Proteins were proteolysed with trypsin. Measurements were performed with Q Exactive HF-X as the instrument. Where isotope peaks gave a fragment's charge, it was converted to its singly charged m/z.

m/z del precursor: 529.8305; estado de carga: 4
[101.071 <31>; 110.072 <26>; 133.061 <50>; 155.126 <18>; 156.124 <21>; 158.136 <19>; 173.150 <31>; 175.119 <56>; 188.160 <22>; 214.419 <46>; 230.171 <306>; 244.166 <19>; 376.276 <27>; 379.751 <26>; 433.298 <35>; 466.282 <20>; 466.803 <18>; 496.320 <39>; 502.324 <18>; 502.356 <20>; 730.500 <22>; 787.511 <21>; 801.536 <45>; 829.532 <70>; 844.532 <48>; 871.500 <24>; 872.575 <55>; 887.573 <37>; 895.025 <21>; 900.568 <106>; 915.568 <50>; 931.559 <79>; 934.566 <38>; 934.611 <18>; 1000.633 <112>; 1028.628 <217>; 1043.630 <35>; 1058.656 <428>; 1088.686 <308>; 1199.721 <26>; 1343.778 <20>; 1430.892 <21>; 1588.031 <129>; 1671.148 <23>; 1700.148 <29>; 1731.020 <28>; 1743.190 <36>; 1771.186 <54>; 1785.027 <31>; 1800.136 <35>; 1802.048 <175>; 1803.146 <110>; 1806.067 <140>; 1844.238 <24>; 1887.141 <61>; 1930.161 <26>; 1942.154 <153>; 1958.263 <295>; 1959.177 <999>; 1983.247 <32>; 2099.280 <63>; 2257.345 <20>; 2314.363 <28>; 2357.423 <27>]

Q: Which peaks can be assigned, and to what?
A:
376.276 → y1
433.298 → y2
934.611 → y5
496.320 → y6^2+
1088.686 → y7
915.568 → y12^2+
379.751 → b3^2+
829.532 → b4
900.568 → b5
1028.628 → b6
1199.721 → y8-17
730.500 → a3
801.536 → a4
872.575 → a5
1000.633 → a6
1058.656 → parent^2+
101.071 → imm(Q)
230.171 → tag ion

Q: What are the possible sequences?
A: [TMT6plex]-GNK[TMT6plex]AAQPGSGK[TMT6plex]GK[TMT6plex]
Confidence: 99%

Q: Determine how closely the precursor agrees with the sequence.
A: -0.3 ppm, based on a calculated m/z of 529.8307.

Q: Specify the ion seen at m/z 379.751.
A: The m/z 379.751 peak is b3^2+, meaning the first 3 residues (GNK), charge 2+.